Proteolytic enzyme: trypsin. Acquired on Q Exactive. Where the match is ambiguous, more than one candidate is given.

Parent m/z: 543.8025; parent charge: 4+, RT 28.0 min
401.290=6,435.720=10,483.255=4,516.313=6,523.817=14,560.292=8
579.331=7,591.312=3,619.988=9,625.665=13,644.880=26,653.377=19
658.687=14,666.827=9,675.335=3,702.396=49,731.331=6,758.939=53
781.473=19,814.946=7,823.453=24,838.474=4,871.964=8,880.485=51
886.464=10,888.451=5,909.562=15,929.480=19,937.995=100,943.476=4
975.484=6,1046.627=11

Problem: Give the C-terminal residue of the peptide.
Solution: R, that is, arginine.

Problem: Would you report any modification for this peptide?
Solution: None.

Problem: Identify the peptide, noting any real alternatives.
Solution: VVVDNELDLEHKKHDLLR (99%)

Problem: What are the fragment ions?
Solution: y3+ 401.29, y4+ 516.31, y5+ 653.38, y6+ 781.47, y7+ 909.56, y8+ 1046.63, y8++ 523.82, y10++ 644.88, y11++ 702.40, y12++ 758.94, y13++ 823.45, y14++ 880.49, y15++ 938.00, y15+++ 625.67, y16+++ 658.69, b15++ 886.46, b15+++ 591.31, y9-H2O++ 579.33, y13-NH3++ 814.95, y14-NH3++ 871.96, y15-NH3++ 929.48

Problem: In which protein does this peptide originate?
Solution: Probable plastid-lipid-associated protein 10, chloroplastic (PAP10, Q8W4F1), residues 52 to 69; number of other genes with the same peptide: 1.

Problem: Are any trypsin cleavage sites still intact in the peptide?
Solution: Yes, 2: after K12 and K13.

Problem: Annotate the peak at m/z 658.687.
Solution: The peak at m/z 658.687 is assigned to y16+++, which represents the last 16 residues (VDNELDLEHKKHDLLR), charge 3+.

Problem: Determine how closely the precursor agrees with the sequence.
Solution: Referenced to the computed m/z of 543.7997, the error is +5.1 ppm.